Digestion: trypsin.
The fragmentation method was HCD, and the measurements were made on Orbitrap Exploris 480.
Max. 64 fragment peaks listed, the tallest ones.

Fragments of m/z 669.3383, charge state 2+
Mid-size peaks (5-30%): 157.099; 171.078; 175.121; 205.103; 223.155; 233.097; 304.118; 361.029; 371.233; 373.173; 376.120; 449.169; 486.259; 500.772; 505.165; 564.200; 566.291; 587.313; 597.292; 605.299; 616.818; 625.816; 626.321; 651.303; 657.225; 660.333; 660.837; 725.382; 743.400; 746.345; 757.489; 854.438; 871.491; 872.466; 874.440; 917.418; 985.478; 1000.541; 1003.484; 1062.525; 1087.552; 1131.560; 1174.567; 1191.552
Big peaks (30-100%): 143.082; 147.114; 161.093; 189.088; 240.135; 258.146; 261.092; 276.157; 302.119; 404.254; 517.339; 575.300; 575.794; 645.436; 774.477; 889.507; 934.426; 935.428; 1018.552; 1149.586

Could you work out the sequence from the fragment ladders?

With a charge of 2+, the precursor at m/z 669.3383 amounts to 1336.662 Da as a neutral molecule.

Beginning at water plus a proton (19.018), read the y ions from the C-terminus:
y1 147.114: +128.096 = K
y2 276.157: +129.043 = E
y3 404.254: +128.097 = K
y4 517.339: +113.085 = L/I
y5 645.436: +128.097 = K
y6 774.477: +129.041 = E
y7 889.507: +115.030 = D
y8 1018.552: +129.045 = E
y9 1149.586: +131.034 = M
Delta (MH+ - last y): 188.08 = a gap, perhaps S + T

b ions: N-terminus first, starting mass one proton (1.007):
b2 189.088: +188.081 = a gap, perhaps G + M, or S + T
b4 449.169: +260.081 = a gap, perhaps E + M
b5 564.200: +115.031 = D
b? 934.426: +370.226 = residues not identified by this step
b? 1062.525: +128.099 = K
b? 1191.552: +129.027 = E
Delta (MH+ - H2O - last b): 128.11 = K

So far the sequence reads [gap 188.081]MEDEKLKEK, with masses in place of the unread parts. Any L could be I.

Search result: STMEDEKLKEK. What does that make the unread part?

The gap of 188.081 is ST, calculated 188.080.
Whole peptide: calculated 1336.654 Da, measured 1336.662.

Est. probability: 0.99
Peaks accounted for:
- y9, 1149.586
- b2, 189.088
- y8, 1018.552
- a2, 161.093
- y7, 889.507
- y2-H2O, 258.146
- y1, 147.114
- b3-H2O, 302.119
- y3, 404.254
- y9 2+, 575.300
- y2, 276.157
- y4, 517.339
- y6, 774.477
- b8, 934.426
- y5, 645.436
- internal-ME, 261.092
- internal-TM, 233.097
- y8-H2O, 1000.541
- internal-MED, 376.120
- b2-H2O, 171.078
- y7-NH3, 872.466
- precursor-H2O 2+ M+1, 660.837
- y10 2+ M+1, 626.321
- y8-H2O 2+, 500.772
- y10 2+, 625.816
- internal-TM-CO, 205.103
- precursor-H2O 2+, 660.333
- b10, 1191.552
- b4, 449.169
- internal-EKL, 371.233
- b5, 564.200
- internal-DEK, 373.173
- y9-H2O 2+, 566.291
- y7-H2O, 871.491
- internal-DEKL, 486.259
- y10-H2O 2+, 616.818
- internal-MEDE, 505.165
- b9, 1062.525